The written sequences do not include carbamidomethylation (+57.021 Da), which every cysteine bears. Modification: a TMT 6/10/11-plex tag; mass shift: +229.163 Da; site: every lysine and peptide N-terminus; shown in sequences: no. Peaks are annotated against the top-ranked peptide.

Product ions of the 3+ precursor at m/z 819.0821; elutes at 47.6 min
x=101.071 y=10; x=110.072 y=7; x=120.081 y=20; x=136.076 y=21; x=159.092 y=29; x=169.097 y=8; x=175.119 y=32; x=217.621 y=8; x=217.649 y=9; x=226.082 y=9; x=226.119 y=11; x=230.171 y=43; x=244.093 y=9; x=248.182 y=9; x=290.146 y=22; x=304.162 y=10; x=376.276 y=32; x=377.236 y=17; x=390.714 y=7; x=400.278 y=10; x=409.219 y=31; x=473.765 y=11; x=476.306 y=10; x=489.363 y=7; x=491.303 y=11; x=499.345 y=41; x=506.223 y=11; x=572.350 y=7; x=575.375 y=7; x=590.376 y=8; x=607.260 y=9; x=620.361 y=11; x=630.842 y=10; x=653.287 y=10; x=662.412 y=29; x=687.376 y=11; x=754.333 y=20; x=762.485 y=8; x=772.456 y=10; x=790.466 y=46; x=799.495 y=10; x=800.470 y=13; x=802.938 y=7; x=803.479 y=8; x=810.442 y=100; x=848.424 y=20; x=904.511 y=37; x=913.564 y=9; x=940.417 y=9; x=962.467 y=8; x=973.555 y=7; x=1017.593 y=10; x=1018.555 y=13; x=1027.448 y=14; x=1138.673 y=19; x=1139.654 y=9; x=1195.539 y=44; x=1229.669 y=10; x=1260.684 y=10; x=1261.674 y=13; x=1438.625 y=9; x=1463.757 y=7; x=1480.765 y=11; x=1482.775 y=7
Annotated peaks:
- 175.119: y1
- 290.146: y2
- 506.223: y4
- 653.287: y5
- 754.333: y6
- 940.417: y7
- 1027.448: y8
- 1195.539: y10
- 1438.625: y12
- 400.278: b2
- 499.345: b3
- 662.412: b4
- 790.466: b5
- 904.511: b6
- 1017.593: b7
- 1260.684: b9
- 772.456: b5-H2O
- 169.097: internal PA
- 226.082: internal NE-H2O
- 244.093: internal NE
- 101.071: imm(Q)
- 120.081: imm(F)
- 136.076: imm(Y)
- 159.092: imm(W)
- 230.171: whole tag
Candidate: GLVYQNLNEPASWTFTDDR [90%]
Modified residues: only the fixed ones | Formula: C107[13C]4H164N27[15N]O35 | Calculated mass: 2454.2018 Da | Matched intensity: 49% | Backbone bonds with an ion: 14 of 18

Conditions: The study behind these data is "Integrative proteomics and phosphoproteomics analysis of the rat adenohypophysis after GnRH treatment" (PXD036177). Material from Rattus norvegicus was analysed. Sample details: material: adenohypophysis; multiplexed conditions: negative control and GnRH (gonadorelin) treated. Protease: trypsin. Spectra from Q Exactive HF, fragmentation method HCD.